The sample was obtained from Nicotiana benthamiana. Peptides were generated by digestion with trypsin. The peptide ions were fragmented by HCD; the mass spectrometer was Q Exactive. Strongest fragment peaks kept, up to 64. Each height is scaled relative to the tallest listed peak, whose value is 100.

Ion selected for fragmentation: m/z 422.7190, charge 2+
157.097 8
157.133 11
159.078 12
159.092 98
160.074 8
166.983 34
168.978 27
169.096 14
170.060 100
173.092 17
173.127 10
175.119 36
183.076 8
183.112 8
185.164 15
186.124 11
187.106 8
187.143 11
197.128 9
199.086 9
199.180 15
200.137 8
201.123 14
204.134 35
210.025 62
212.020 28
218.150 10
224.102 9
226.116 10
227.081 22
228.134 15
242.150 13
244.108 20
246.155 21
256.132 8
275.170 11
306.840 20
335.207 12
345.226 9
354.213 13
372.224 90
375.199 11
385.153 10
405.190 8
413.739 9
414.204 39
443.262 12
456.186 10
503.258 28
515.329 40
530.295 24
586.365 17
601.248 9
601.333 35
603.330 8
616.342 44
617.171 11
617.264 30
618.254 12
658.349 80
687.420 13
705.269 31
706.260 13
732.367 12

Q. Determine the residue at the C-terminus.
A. That is lysine (K).

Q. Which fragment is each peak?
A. 159.092: imm W, 186.124: y2-H2O, 187.106: y2-NH3, 204.134: y2, 226.116: int. PAG, 244.108: b2, 256.132: int. SAP, 275.170: y3, 354.213: y4-H2O, 372.224: y4, 414.204: parent-NH3 2+, 443.262: y5, 530.295: y6, 601.333: y7, 658.349: y8

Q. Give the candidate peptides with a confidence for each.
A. WGASAPAGK (prob. 99%)

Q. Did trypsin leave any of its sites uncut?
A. None present.

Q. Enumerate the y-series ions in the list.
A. y2, y3, y4, y5, y6, y7 and y8.

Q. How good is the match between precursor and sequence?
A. theoretical_mz=422.7192; error=-0.5 ppm.